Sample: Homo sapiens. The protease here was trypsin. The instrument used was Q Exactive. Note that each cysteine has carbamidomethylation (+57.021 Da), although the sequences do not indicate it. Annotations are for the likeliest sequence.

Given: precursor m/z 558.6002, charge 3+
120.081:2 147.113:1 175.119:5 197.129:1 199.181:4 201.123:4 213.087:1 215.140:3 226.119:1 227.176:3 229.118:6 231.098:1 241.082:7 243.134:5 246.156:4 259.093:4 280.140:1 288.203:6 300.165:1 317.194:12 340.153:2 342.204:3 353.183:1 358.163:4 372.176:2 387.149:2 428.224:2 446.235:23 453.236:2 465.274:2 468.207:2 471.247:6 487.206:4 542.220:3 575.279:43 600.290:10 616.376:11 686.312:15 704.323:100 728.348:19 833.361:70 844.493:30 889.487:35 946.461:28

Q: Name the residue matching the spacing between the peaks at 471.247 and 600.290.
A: Difference 129.043, in line with glutamate (E) (residue mass 129.043).

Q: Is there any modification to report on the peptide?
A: No, none.

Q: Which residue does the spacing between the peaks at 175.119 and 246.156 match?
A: Observed difference: 71.037. Matching residue: alanine (A). Residue mass: 71.037.

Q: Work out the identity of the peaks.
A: 175.119: y1 +R, 246.156: y2 +A, 317.194: y3 +A, 446.235: y4 +E, 575.279: y5 +E, 704.323: y6 +E, 833.361: y7 +E, 229.118: b2 +LD, 342.204: b3 +L, 471.247: b4 +E, 600.290: b5 +E, 728.348: b6 +Q, 300.165: y3-NH3, 428.224: y4-H2O, 686.312: y6-H2O, 453.236: b4-H2O, 201.123: a2, 215.140: int LE-CO, 231.098: int EE-CO, 241.082: int EE-H2O, 243.134: int LE, 259.093: int EE, 340.153: int DLE-H2O, 358.163: int DLE, 372.176: int LEE, 387.149: int EEQ, 487.206: int DLEE

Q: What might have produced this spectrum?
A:
  LDLEEQLEEEEAAR - confident, 99%

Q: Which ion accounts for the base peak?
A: m/z 704.323 corresponds to y6, i.e. the last 6 residues (EEEAAR), charge 1+.

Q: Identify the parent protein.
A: Myosin-11 (MYH11, P35749), residues 953 to 966.